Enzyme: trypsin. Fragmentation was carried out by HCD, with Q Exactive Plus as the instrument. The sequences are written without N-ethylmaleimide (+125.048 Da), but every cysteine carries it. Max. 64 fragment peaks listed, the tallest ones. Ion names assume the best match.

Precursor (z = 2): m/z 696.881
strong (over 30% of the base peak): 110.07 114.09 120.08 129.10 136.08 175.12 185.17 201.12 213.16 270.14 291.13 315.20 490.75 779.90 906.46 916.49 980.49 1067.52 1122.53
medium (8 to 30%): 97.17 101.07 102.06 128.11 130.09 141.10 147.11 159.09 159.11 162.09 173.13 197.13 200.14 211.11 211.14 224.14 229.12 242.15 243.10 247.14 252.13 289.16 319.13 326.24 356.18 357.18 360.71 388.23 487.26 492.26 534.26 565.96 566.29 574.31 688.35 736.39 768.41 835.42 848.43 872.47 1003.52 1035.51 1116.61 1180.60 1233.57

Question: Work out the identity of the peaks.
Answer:
immonium Y: 136.08
y(1): 175.12
a(2): 185.17
b(2): 213.16
b(3): 326.24
y(8)^2: 490.75
y(4): 492.26
y(9)^2: 534.26
y(6): 768.41
y(8)-CH4SO: 916.49
y(8): 980.49
y(9)-CH4SO: 1003.52
y(9): 1067.52
y(10)-CH4SO: 1116.61
y(10): 1180.60

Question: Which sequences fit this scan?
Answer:
1) VLLSPDYLVAM(ox)R: 0.99

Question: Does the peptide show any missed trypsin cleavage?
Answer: Missed sites: 0.

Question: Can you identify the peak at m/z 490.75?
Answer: m/z 490.75 = y(8)^2; the last 8 residues (PDYLVAMR), charge 2+.

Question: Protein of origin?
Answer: HECT-type E3 ubiquitin transferase (HUWE1, X2JF73), residues 751 to 762.